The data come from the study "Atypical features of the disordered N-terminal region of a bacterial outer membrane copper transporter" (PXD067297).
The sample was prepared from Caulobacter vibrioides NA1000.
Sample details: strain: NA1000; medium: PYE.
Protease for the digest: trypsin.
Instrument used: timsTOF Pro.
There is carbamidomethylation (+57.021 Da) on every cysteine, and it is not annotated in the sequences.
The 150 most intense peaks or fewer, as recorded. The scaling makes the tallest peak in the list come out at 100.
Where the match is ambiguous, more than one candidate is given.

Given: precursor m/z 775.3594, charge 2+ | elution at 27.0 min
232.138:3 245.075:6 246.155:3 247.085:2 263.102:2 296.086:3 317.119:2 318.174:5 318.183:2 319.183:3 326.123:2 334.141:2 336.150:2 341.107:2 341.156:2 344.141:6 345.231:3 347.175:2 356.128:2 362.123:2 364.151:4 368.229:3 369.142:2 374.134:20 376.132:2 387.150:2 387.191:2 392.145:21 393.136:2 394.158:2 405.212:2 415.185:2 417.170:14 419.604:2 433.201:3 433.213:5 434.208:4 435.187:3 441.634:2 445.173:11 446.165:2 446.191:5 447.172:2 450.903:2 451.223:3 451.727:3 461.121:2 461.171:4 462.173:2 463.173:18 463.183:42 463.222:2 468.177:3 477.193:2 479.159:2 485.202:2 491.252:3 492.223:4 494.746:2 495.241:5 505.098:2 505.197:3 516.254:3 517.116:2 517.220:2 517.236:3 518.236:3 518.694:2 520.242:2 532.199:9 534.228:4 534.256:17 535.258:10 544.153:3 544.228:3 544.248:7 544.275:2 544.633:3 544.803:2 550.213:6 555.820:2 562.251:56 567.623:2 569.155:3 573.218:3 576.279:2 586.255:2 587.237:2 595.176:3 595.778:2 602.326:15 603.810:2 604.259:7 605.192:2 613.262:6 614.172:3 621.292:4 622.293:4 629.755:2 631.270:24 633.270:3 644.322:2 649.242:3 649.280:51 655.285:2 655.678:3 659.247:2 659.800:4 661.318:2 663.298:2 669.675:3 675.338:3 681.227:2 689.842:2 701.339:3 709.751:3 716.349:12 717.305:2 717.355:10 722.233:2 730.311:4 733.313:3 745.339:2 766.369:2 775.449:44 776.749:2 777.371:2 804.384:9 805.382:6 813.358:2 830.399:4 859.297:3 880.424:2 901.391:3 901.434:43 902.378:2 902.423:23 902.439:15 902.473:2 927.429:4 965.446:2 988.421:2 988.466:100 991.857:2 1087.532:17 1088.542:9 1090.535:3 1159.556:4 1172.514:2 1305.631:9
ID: EDFAVSPSN(+0.98)GEAVAR - 0.98
Mods: deamidation on N9
Monoisotopic mass: 1548.7056 Da
Precursor error: -0.9 ppm
Bonds covered: 8 of 14
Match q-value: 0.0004
Source protein: Chromosome replication regulator protein HdaA (hdaA, A0A0H3C884)
Protein positions: 18-32
Precursor neutral mass: 1548.704 Da
Peak labels: 245.075 is b2, 246.155 is y2, 263.102 is internal DF, 318.183 is internal FAV, 334.141 is internal DFA, 364.151 is a3, 374.134 is b3-H2O, 387.150 is internal SPSN(+0.98), 392.145 is b3, 405.212 is internal FAVS, 435.187 is a4, 445.173 is b4-H2O, 451.223 is y9++, 451.727 is y9++ isotope, 463.183 is b4, 494.746 is y10++, 534.256 is a5, 535.258 is a5 isotope, 544.248 is b5-H2O, 544.275 is y11++, 562.251 is b5, 602.326 is y6, 621.292 is a6, 631.270 is b6-H2O, 644.322 is y13-H2O++, 649.280 is b6, 804.384 is y8, 805.382 is y8 isotope, 901.434 is y9, 902.439 is y9 isotope, 988.466 is y10, 1087.532 is y11, 1088.542 is y11 isotope, 1305.631 is y13